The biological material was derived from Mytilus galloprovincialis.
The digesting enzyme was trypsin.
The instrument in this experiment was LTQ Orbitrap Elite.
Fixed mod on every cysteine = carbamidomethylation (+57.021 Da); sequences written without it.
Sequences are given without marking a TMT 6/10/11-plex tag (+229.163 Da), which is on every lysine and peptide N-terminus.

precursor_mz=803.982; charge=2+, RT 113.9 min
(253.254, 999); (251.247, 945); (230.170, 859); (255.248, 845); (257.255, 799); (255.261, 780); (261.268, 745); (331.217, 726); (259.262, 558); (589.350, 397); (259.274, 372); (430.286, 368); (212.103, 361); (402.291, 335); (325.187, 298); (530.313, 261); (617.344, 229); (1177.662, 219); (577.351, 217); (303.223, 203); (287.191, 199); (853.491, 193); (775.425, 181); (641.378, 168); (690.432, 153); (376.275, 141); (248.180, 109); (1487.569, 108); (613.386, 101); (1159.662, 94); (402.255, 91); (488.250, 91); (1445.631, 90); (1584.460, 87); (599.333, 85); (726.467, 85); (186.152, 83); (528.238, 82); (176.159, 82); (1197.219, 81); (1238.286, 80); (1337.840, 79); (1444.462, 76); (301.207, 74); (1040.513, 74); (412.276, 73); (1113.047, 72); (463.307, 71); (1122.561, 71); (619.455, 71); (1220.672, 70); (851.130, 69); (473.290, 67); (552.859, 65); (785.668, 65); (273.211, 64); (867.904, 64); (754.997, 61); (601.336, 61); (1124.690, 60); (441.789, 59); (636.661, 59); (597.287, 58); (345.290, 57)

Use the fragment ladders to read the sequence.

The precursor at m/z 803.982 with charge 2+ has a neutral mass of 1605.949 Da.

y series read C-terminus first; origin at water plus a proton (19.018):
y1 376.275: +357.257 = K(+229.16)
y2 463.307: +87.032 = S
y3 577.351: +114.044 = N
y4 690.432: +113.081 = L/I
y5 853.491: +163.059 = Y
y? 1177.662: +324.171 = residues left unassigned
From the final y ion to the full peptide (MH+): 429.29 = maybe L/I + S, or T + V, after taking off the terminal +229.16; order not shown

b ions: N-terminus first, starting mass one proton (1.007):
b1 331.217: +330.210 = T with the terminal +229.16
b2 430.286: +99.069 = V
b4 641.378: +211.092 = maybe N + P; order not shown

Given the precursor mass, the b ion at 641.378 and the y ion at 853.491 break bonds that are 113.09 apart: L/I

Sequence with mass gaps: TV<gap 211.092>LYLNSK. Leu and Ile weigh the same, so both are written L.

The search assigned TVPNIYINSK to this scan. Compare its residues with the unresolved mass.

- PN: calculated 211.096, observed 211.092
The whole peptide comes to 1605.950 Da, against 1605.949 measured.

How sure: high, 99%
Peak labels: tag ion (230.170), a1 (303.223), PNI internal (325.187), b1 (331.217), y1 (376.275), a2 (402.291), b2-H2O (412.276), b2 (430.286), y2 (463.307), PNIY internal (488.250), y3 (577.351), PNIYI internal (601.336), a4 (613.386), b4 (641.378), y4 (690.432), y5 (853.491), y8-H2O (1159.662), y8 (1177.662)